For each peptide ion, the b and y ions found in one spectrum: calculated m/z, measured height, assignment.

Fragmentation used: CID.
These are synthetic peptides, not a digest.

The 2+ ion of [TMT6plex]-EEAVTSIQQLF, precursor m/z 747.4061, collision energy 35
<pre>
[279.170, 8] <y2>
[407.229, 8] <y3>
[535.287, 42] <y4>
[559.292, 17] <b3>
[648.372, 17] <y5>
[658.361, 92] <b4>
[735.404, 17] <y6>
[759.409, 42] <b5>
[836.451, 33] <y7>
[846.441, 17] <b6>
[959.525, 100] <b7>
[1087.583, 33] <b8>
[1215.642, 17] <b9>
</pre>

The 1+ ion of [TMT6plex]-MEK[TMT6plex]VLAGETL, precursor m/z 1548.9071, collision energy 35
<pre>
[490.251, 3] <y5>
[847.511, 50] <b3>
[946.580, 65] <b4>
[1059.661, 100] <y8>
[1130.701, 84] <b6>
[1187.722, 29] <b7>
[1188.704, 13] <y9>
[1316.765, 95] <b8>
[1417.812, 35] <b9>
</pre>

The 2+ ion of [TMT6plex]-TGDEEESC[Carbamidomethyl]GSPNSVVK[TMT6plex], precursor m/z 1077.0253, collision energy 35
<pre>
[331.218, 4] <b1>
[376.276, 46] <y1>
[388.239, 4] <b2>
[475.344, 40] <y2>
[503.266, 76] <b3>
[574.413, 10] <y3>
[632.309, 25] <b4>
[661.445, 19] <y4>
[696.853, 2] <y11++>
[761.352, 33] <b5>
[775.488, 5] <y5>
[872.540, 100] <y6>
[890.394, 53] <b6>
[959.572, 21] <y7>
[977.426, 19] <b7>
[1016.594, 34] <y8>
[1137.457, 17] <b8>
[1176.624, 20] <y9>
[1194.478, 18] <b9>
[1263.656, 65] <y10>
[1281.510, 64] <b10>
[1378.563, 2] <b11>
[1392.699, 20] <y11>
[1492.606, 14] <b12>
[1521.742, 13] <y12>
[1579.638, 9] <b13>
[1650.784, 44] <y13>
[1678.706, 19] <b14>
[1765.811, 1] <y14>
[1777.775, 32] <b15>
[1822.833, 7] <y15>
</pre>

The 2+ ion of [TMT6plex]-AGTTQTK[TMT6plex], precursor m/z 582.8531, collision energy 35
<pre>
[301.207, 20] <b1>
[358.229, 13] <b2>
[376.276, 32] <y1>
[404.242, 1] <y5++>
[432.753, 5] <y6++>
[459.276, 26] <b3>
[477.323, 26] <y2>
[560.324, 100] <b4>
[605.382, 19] <y3>
[688.383, 25] <b5>
[706.430, 36] <y4>
[789.430, 17] <b6>
[807.477, 31] <y5>
[864.499, 53] <y6>
</pre>

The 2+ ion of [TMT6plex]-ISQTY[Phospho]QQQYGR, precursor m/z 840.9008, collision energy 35
<pre>
[343.254, 56] <b1>
[395.204, 21] <y3>
[430.286, 18] <b2>
[523.262, 13] <y4>
[558.345, 25] <b3>
[562.232, 2] <y8++>
[626.261, 5] <y9++>
[651.321, 14] <y5>
[659.393, 18] <b4>
[669.777, 2] <y10++>
[779.379, 22] <y6>
[902.422, 16] <b5>
[1022.409, 18] <y7>
[1030.481, 24] <b6>
[1123.457, 35] <y8>
[1158.539, 22] <b7>
[1251.515, 2] <y9>
[1286.598, 37] <b8>
[1338.547, 100] <y10>
[1449.661, 12] <b9>
[1506.683, 18] <b10>
</pre>

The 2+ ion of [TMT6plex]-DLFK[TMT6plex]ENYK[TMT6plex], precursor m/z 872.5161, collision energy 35
<pre>
[345.197, 9] <b1>
[376.276, 14] <y1>
[458.281, 3] <b2>
[539.339, 8] <y2>
[546.329, 2] <b5++>
[570.345, 5] <y5++>
[603.350, 3] <b6++>
[605.350, 4] <b3>
[643.879, 4] <y6++>
[653.382, 15] <y3>
[684.882, 2] <b7++>
[700.421, 100] <y7++>
[782.425, 10] <y4>
[962.608, 8] <b4>
[1091.650, 12] <b5>
[1139.682, 7] <y5>
[1205.693, 8] <b6>
[1286.751, 6] <y6>
[1368.756, 10] <b7>
[1399.835, 6] <y7>
</pre>

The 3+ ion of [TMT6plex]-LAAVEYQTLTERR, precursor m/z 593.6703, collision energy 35
<pre>
[166.114, 3] <y2++>
[175.119, 4] <y1>
[230.635, 28] <y3++>
[281.159, 3] <y4++>
[331.220, 15] <y2>
[337.701, 3] <y5++>
[343.254, 10] <b1>
[388.225, 3] <y6++>
[414.291, 12] <b2>
[452.254, 7] <y7++>
[460.263, 5] <y3>
[485.328, 31] <b3>
[533.786, 65] <y8++>
[561.310, 48] <y4>
[598.307, 3] <y9++>
[647.841, 7] <y10++>
[674.394, 6] <y5>
[683.360, 12] <y11++>
[713.440, 100] <b5>
[718.878, 22] <y12++>
[775.442, 30] <y6>
[802.946, 60] <b12++>
[876.503, 16] <b6>
[903.501, 2] <y7>
[1004.561, 7] <b7>
[1105.609, 5] <b8>
[1218.693, 2] <b9>
[1319.741, 1] <b10>
[1448.783, 7] <b11>
</pre>

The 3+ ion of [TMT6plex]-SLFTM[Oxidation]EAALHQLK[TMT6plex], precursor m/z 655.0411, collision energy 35
<pre>
[376.276, 50] <y1>
[377.742, 67] <y4++>
[489.360, 83] <y2>
[505.321, 25] <y7++>
[577.355, 8] <b3>
[617.418, 100] <y3>
[673.852, 42] <b10++>
[678.402, 8] <b4>
[737.882, 50] <b11++>
[754.477, 67] <y4>
[794.424, 17] <b12++>
[867.561, 17] <y5>
[954.480, 8] <b6>
[1096.555, 25] <b8>
[1209.639, 33] <b9>
</pre>

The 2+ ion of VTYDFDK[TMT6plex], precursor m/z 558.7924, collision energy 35
<pre>
[201.123, 13] <b2>
[364.187, 1] <b3>
[376.276, 46] <y1>
[377.203, 6] <y4++>
[458.734, 99] <y5++>
[479.214, 31] <b4>
[491.303, 100] <y2>
[509.258, 25] <y6++>
[626.282, 23] <b5>
[638.371, 80] <y3>
[741.309, 17] <b6>
[753.398, 59] <y4>
[916.461, 53] <y5>
[1017.509, 2] <y6>
</pre>

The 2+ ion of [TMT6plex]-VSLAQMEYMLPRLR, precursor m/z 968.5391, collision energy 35
<pre>
[329.239, 23] <b1>
[416.271, 37] <b2>
[529.355, 30] <b3>
[541.357, 23] <y4>
[600.392, 47] <b4>
[654.441, 10] <y5>
[668.847, 3] <y10++>
[704.365, 7] <y11++>
[728.450, 60] <b5>
[760.907, 10] <y12++>
[785.481, 13] <y6>
[804.423, 23] <y13++>
[824.941, 30] <b12++>
[859.491, 47] <b6>
[881.483, 47] <b13++>
[948.545, 100] <y7>
[988.534, 87] <b7>
[1077.587, 13] <y8>
[1151.597, 40] <b8>
[1208.628, 13] <y9>
[1282.637, 63] <b9>
[1336.686, 13] <y10>
[1395.721, 67] <b10>
[1407.724, 20] <y11>
[1520.808, 7] <y12>
[1607.840, 17] <y13>
[1648.875, 10] <b12>
[1761.959, 27] <b13>
</pre>

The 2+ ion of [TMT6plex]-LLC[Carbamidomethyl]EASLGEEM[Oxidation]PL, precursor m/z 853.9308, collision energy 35
<pre>
[343.254, 13] <b1>
[376.190, 10] <y3>
[456.338, 18] <b2>
[505.233, 6] <y4>
[616.369, 8] <b3>
[634.275, 3] <y5>
[691.297, 35] <y6>
[745.412, 14] <b4>
[804.381, 31] <y7>
[816.449, 34] <b5>
[891.413, 14] <y8>
[903.481, 30] <b6>
[962.450, 5] <y9>
[1016.565, 54] <b7>
[1073.586, 14] <b8>
[1091.493, 3] <y10>
[1202.629, 20] <b9>
[1251.523, 5] <y11>
[1331.671, 19] <b10>
[1364.607, 3] <y12>
[1478.707, 100] <b11>
</pre>

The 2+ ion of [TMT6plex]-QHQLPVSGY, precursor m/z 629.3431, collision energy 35
<pre>
[326.135, 5] <y3>
[358.229, 3] <b1>
[368.719, 21] <b4++>
[417.245, 9] <b5++>
[425.203, 2] <y4>
[466.779, 36] <b6++>
[495.288, 9] <b2>
[510.295, 11] <b7++>
[522.256, 59] <y5>
[538.806, 22] <b8++>
[623.346, 8] <b3>
[635.340, 3] <y6>
[736.430, 100] <b4>
[763.398, 1] <y7>
[833.483, 2] <b5>
[900.457, 1] <y8>
[932.552, 7] <b6>
</pre>

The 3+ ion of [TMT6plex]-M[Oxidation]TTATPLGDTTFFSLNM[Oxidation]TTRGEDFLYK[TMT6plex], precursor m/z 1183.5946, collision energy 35
<pre>
[751.386, 14] <b5>
[799.492, 100] <y4>
[1133.571, 43] <b9>
[1158.083, 29] <y17++>
[1208.606, 57] <y18++>
[1318.133, 14] <b22++>
[1375.646, 86] <b23++>
[1399.699, 71] <y22++>
[1485.741, 14] <y24++>
[1505.722, 14] <b25++>
[1587.254, 43] <b26++>
</pre>

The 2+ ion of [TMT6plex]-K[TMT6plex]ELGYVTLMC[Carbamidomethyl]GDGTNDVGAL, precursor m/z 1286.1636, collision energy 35
<pre>
[474.256, 1] <y5>
[587.428, 11] <b1>
[588.299, 8] <y6>
[689.346, 1] <y7>
[716.471, 12] <b2>
[746.368, 3] <y8>
[827.459, 9] <b10++>
[829.555, 17] <b3>
[855.970, 2] <b11++>
[861.395, 2] <y9>
[886.576, 11] <b4>
[913.483, 73] <b12++>
[918.416, 4] <y10>
[941.994, 3] <b13++>
[1049.640, 44] <b5>
[1078.447, 8] <y11>
[1107.053, 100] <b16++>
[1148.708, 58] <b6>
[1156.587, 86] <b17++>
[1185.098, 2] <b18++>
[1209.487, 8] <y12>
[1249.756, 19] <b7>
[1362.840, 26] <b8>
[1423.619, 2] <y14>
[1493.880, 23] <b9>
[1653.911, 6] <b10>
[1685.751, 2] <y16>
[1710.932, 2] <b11>
[1825.959, 10] <b12>
[1984.899, 4] <y19>
</pre>